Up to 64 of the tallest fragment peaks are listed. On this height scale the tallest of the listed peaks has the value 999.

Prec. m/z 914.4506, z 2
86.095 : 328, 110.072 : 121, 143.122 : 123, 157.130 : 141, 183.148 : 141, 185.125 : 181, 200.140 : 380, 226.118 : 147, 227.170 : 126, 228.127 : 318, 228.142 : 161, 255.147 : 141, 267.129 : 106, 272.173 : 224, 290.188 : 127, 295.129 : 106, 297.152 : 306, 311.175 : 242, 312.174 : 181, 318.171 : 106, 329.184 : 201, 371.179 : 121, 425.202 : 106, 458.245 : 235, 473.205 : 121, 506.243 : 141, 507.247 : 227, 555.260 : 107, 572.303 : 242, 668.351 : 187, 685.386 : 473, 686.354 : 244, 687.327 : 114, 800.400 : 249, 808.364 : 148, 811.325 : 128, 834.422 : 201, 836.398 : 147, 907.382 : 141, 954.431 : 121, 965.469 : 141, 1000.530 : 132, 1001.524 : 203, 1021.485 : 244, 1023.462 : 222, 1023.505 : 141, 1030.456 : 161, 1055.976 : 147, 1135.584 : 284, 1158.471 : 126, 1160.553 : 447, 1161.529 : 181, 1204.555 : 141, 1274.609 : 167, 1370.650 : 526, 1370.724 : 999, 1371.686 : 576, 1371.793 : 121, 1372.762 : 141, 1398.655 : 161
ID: NITEPLC(cam)SLDINWPR - 0.99
Modified residues: carbamidomethylation on C7
Elemental formula: C80H126N22O25S
Backbone bonds with an ion: 8 of 14
Residues the ladder does not order: N1-T3, E4-L6, S8-L9, P14-R15
Fragment assignments: 86.095 (immonium L/I) | 200.140 (a2) | 255.147 (y2-NH3) | 272.173 (y2) | 311.175 (b3-H2O) | 329.184 (b3) | 458.245 (y3) | 555.260 (y4-NH3) | 572.303 (y4) | 668.351 (b6) | 685.386 (y5) | 800.400 (y6) | 1000.530 (y8) | 1160.553 (y9) | 1370.650 (b12)

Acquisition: The sample material stems from Homo sapiens. Recorded for this sample: material: induced pluripotent stem cells; strain: 32R1-P32. Protein cleavage by trypsin. Which instrument? TripleTOF 5600.